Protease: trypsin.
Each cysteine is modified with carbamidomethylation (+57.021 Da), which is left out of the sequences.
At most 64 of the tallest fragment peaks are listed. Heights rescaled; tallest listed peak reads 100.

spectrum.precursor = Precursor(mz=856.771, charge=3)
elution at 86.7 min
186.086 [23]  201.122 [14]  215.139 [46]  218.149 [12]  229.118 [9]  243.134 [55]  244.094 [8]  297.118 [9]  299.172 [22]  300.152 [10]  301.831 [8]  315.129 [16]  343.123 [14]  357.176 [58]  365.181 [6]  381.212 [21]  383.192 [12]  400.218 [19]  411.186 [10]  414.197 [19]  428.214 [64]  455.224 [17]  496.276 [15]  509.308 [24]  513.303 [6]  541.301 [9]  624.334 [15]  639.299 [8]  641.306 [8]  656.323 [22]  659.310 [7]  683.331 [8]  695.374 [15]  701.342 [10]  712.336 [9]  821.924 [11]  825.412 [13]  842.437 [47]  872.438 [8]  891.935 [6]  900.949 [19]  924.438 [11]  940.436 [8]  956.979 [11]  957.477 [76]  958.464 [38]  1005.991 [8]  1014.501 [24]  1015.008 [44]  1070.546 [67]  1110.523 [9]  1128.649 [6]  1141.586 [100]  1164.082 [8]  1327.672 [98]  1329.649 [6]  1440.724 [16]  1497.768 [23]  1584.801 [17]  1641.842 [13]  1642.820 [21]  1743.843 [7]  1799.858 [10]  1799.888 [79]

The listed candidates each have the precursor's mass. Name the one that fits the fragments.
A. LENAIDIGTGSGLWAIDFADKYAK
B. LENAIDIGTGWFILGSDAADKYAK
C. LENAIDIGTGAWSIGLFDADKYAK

A. The matched b and y ions number 21 for A, 15 for B and 18 for C.

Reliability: 0.99
Assignments:
186.086	internal NA
201.122	y2-NH3
215.139	a2
218.149	y2
229.118	internal ID
243.134	b2
244.094	internal EN
297.118	internal ENA-H2O
299.172	internal NAI
300.152	internal AID
315.129	internal ENA
357.176	b3
381.212	y3
400.218	a4
411.186	b4-NH3
414.197	internal NAID
428.214	b4
509.308	y4
513.303	a5
541.301	b5
624.334	y5
639.299	b6-NH3
656.323	b6
695.374	y6
825.412	y7-NH3
842.437	y7
891.935	y17-NH3++
940.436	y8-NH3
956.979	y18++
957.477	y8
1005.991	y19-NH3++
1014.501	y19++
1015.008	y19++ isotope
1070.546	y9
1141.586	y10
1327.672	y11
1497.768	y13
1584.801	y14
1641.842	y15
1799.888	y17